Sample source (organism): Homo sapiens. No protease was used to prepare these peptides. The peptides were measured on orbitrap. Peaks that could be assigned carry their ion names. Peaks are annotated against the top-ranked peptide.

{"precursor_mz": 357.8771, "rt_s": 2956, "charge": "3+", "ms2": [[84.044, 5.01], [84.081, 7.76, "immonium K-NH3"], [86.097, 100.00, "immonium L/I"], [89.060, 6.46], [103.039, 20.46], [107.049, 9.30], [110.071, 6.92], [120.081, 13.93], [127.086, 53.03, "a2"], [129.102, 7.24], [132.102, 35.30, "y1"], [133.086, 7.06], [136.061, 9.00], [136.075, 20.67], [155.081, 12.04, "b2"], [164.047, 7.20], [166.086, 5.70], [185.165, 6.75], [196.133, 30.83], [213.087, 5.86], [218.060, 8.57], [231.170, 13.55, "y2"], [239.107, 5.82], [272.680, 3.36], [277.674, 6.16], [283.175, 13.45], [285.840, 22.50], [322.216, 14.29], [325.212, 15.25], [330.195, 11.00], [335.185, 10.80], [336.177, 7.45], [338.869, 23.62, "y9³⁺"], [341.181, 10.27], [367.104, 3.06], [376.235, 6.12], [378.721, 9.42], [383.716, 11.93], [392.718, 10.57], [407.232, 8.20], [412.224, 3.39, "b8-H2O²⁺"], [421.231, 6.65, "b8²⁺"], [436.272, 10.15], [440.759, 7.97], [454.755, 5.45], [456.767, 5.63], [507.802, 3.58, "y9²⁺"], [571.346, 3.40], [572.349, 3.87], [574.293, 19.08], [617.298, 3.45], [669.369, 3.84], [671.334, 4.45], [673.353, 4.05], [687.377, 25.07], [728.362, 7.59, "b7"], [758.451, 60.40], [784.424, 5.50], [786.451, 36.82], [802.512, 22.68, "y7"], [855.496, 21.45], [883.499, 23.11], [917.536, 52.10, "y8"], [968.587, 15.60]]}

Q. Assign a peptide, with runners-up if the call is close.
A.
#1 GPDSRSKIVL [99%]